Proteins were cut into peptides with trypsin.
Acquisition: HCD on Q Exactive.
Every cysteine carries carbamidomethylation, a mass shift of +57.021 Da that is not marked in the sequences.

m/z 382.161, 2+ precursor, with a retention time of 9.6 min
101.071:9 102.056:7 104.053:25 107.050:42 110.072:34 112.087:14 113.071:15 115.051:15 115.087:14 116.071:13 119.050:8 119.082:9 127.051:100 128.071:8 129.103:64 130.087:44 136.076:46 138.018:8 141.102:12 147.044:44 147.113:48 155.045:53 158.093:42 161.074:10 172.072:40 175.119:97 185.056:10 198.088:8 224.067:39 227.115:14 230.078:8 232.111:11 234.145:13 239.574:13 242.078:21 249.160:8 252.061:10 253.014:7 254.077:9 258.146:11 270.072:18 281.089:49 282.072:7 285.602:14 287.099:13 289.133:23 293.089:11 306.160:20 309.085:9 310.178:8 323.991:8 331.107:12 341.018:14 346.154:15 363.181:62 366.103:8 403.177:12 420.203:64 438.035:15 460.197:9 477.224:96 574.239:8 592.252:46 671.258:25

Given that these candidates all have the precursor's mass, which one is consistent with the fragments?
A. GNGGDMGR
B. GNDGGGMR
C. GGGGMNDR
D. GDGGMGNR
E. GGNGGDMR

B.

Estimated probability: 99%
Peak annotations: 175.119 = y1 | 306.160 = y2 | 363.181 = y3 | 420.203 = y4 | 477.224 = y5 | 592.252 = y6 | 172.072 = b2 | 287.099 = b3 | 158.093 = y1-NH3 | 289.133 = y2-NH3 | 346.154 = y3-NH3 | 403.177 = y4-NH3 | 460.197 = y5-NH3 | 574.239 = y6-H2O | 155.045 = b2-NH3 | 270.072 = b3-NH3 | 115.051 = int(GG) | 230.078 = int(ND) | 104.053 = M immonium | 112.087 = R-NH3 immonium